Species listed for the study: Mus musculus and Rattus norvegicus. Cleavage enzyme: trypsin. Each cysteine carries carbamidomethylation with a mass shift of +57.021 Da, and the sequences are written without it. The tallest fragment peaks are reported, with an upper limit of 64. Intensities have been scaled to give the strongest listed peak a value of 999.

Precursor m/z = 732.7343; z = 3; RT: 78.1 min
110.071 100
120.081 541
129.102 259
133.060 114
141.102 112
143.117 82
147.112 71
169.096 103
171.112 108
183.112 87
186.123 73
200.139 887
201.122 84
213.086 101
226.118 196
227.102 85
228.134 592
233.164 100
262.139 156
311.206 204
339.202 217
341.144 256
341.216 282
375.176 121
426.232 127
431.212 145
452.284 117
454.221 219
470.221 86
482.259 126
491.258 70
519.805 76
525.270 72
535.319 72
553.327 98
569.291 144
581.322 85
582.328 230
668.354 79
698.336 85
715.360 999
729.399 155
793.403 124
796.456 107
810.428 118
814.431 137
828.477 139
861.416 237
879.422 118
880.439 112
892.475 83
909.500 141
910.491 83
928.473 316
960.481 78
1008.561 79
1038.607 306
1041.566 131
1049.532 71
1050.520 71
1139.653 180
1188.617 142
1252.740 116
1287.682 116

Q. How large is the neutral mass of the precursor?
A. The calculation (m/z − 1.00728) × 3 returns 2195.181 Da.

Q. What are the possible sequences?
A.
* NLISPDLGVVFLNVPENLKD (99%)

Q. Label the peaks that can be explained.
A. 120.08: imm. F, 143.12: internal-LG-CO, 171.11: internal-LG, 183.11: internal-IS-H2O, 200.14: a_2, 201.12: internal-IS, 213.09: internal-PD, 227.10: internal-PE, 228.13: b_2, 262.14: y_2, 341.14: internal-PEN, 341.22: b_3, 454.22: internal-PENL, 482.26: internal-PDLGV, 581.32: internal-PDLGVV, 582.33: internal-PENLK, 698.34: y_6-NH3, 715.36: y_6, 793.40: b_8-NH3, 810.43: b_8, 814.43: y_7, 892.48: b_9-NH3, 909.50: b_9, 910.49: b_9 isotope, 928.47: y_8, 1008.56: b_10, 1041.57: y_9, 1188.62: y_10, 1287.68: y_11

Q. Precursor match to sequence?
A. The theoretical value, m/z 732.7352, yields a relative error of -1.2 ppm.

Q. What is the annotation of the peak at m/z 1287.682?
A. m/z 1287.682 is due to y_11, that is, the last 11 residues (VFLNVPENLKD), charge 1+.

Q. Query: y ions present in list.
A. y2, y6, y7, y8, y9, y10 and y11.